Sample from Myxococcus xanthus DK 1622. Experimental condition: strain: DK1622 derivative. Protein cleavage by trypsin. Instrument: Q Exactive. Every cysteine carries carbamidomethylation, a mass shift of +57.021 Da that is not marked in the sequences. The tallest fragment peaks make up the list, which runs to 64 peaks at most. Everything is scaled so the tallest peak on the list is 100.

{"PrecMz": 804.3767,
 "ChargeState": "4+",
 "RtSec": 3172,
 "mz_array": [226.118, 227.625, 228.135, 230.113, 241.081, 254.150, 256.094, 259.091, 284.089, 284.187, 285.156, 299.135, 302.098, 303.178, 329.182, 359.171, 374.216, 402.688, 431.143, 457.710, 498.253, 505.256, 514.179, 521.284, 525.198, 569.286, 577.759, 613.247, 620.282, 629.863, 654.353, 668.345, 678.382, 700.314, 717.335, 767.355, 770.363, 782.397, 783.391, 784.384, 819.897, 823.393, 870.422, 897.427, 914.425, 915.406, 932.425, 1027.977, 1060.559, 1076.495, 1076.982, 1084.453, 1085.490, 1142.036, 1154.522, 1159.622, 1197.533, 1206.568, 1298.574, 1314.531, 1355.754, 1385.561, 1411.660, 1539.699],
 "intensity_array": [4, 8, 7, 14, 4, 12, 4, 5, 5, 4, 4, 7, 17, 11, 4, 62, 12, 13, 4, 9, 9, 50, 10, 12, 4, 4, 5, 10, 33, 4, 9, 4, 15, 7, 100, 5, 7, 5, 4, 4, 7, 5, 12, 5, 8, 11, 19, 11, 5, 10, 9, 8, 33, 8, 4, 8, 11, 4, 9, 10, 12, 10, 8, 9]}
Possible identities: {"DGEETVQLTIHGDHLFFDDLQSPDAQMR": "highly likely"}
Modified residues: none | Precursor error: +3.2 ppm | Share of listed intensity explained: 59% | Backbone bonds with an ion: 10 of 27 | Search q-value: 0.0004 | Protein match: Lipoprotein (MXAN_7333, Q1CVX7) | Location: 186-213 | Taxon: Myxococcus xanthus | Residues whose order the peaks leave open: D1-E3, T5-L15, F16-D18, A25-R28
Peaks accounted for:
* 228.135 = int(VQ)
* 241.081 = int(EE-H2O)
* 259.091 = int(EE)
* 284.089 = b3-H2O
* 302.098 = b3
* 329.182 = int(TVQ)
* 359.171 = y6(2+)
* 402.688 = y7(2+)
* 431.143 = b4
* 457.710 = y8-H2O(2+)
* 505.256 = y4
* 514.179 = b5-H2O
* 525.198 = int(FFDD)
* 613.247 = b6-H2O
* 620.282 = y5
* 700.314 = y6-NH3
* 717.335 = y6
* 823.393 = b15(2+)
* 915.406 = y8-NH3
* 932.425 = y8
* 1027.977 = b18(2+)
* 1076.982 = b19-NH3(2+)
* 1085.490 = b19(2+)
* 1142.036 = b20(2+)
* 1206.568 = b11-NH3